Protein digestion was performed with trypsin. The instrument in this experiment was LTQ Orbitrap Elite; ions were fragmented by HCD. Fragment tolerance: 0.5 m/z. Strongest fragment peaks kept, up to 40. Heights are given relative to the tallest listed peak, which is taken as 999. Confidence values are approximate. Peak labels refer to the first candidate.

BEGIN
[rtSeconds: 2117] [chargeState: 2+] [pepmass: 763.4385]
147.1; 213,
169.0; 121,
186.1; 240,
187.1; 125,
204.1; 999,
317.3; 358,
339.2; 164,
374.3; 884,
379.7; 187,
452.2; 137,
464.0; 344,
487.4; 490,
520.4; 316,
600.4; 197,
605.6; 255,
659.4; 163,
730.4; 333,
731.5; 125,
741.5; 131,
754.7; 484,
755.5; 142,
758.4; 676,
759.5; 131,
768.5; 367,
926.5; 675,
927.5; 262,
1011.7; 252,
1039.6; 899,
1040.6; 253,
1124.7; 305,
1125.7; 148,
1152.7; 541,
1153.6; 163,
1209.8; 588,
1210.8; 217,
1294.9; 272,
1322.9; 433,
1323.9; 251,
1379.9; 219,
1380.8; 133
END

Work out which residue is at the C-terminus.
Lysine (K).

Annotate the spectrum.
147.1 y1 | 204.1 y2 | 317.3 y3 | 374.3 y4 | 487.4 y5 | 600.4 y6 | 768.5 y8 | 659.4 b6 | 758.4 b7 | 379.7 b7++ | 926.5 b9 | 464.0 b9++ | 1039.6 b10 | 520.4 b10++ | 1152.7 b11 | 1209.8 b12 | 605.6 b12++ | 1322.9 b13 | 1379.9 b14 | 1011.7 a10 | 754.7 p-H2O++ | 759.5 b7 isotope | 927.5 b9 isotope | 1040.6 b10 isotope | 1153.6 b11 isotope | 1210.8 b12 isotope | 1323.9 b13 isotope | 1380.8 b14 isotope

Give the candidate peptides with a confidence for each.
RASTENVPAIIGLGK (confidence 0.99)

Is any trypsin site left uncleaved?
The enzyme failed to cut after R1, giving a count of 1.

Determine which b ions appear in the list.
b6, b7, b9, b10, b11, b12, b13 and b14.